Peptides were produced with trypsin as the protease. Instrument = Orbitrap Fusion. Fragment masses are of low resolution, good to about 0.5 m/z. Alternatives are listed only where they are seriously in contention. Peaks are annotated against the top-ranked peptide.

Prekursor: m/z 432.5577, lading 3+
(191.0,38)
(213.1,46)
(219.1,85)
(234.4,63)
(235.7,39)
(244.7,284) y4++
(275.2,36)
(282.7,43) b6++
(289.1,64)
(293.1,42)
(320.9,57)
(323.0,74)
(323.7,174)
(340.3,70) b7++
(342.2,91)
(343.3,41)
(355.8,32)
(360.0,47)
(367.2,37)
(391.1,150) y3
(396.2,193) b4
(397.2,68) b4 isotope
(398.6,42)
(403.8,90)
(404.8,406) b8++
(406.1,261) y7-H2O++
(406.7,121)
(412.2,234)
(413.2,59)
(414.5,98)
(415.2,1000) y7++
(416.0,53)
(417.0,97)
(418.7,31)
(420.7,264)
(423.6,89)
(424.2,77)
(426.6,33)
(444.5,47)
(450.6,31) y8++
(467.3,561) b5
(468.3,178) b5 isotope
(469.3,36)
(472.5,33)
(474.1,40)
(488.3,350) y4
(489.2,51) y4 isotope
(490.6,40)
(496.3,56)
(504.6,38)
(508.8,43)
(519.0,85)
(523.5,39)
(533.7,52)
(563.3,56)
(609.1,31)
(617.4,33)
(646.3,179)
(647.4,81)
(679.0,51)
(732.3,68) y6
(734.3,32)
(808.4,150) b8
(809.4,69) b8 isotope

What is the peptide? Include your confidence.
- KAPVAPDEPSER (prob. 0.99)

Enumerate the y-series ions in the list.
y3, y4, y6, y7 and y8.

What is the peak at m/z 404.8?
m/z 404.8 is labelled b8++, which refers to the first 8 residues (KAPVAPDE), charge 2+.